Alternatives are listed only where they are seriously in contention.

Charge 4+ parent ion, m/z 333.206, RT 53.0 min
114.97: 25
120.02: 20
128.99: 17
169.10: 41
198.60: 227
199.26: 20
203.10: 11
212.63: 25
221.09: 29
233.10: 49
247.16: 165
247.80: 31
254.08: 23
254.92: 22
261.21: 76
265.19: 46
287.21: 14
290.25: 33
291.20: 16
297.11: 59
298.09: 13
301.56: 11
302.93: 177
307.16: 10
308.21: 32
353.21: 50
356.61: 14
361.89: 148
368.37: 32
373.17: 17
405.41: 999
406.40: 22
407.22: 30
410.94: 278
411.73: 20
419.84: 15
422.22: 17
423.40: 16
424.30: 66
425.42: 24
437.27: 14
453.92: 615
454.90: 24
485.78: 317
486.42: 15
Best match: VKPVPPFKRVY
Certainty: 0.99
Mods: none
Molecular formula: C66H104N16O13
Calculated monoisotopic mass: 1328.7969 Da
Matched intensity: 59%
Bonds covered: 3 of 10
Measured neutral mass: 1328.795 Da
Explained peaks: y6++ = 405.41, y7++ = 453.92, y7+++ = 302.93, y10+++ = 410.94, b4+ = 424.30, b5++ = 261.21, b3-NH3+ = 308.21, b4-NH3+ = 407.22, b4+ 13C = 425.42

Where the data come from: Sample: Schizosaccharomyces pombe OY26. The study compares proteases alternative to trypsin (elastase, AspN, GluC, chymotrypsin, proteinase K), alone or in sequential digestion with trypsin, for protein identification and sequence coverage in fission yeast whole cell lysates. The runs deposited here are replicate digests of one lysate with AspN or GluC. Conditions of this sample: strain: oy26; material: whole cell lysate; extract: in-gel digest with GluC. For digestion, Glu-C was used. Acquisition: CID on LTQ Orbitrap Elite. Expect fragment mass errors of up to 0.5 m/z.